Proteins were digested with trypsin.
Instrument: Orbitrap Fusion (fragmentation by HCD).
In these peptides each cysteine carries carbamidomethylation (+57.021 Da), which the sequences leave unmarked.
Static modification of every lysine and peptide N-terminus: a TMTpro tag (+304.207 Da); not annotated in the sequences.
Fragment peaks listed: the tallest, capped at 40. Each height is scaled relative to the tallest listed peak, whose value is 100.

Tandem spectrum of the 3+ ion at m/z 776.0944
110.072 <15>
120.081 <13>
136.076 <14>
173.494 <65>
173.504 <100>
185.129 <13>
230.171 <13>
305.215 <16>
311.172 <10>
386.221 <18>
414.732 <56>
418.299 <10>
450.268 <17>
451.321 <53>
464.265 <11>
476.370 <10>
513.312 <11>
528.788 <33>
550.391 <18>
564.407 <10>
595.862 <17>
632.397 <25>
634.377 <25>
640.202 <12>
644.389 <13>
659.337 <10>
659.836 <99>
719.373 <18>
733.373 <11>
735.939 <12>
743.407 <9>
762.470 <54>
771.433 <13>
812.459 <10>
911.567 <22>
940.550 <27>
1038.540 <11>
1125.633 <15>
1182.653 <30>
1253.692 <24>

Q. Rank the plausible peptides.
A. ETVHGVEFDFVPDVK (0.99)

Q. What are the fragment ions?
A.
- y1, 451.321
- y2, 550.391
- y4, 762.470
- b3, 634.377
- b4, 771.433
- b4²⁺, 386.221
- b5²⁺, 414.732
- b6²⁺, 464.265
- b7²⁺, 528.788
- b9²⁺, 659.836
- b10²⁺, 733.373
- imm H, 110.072
- imm F, 120.081
- intact tag, 305.215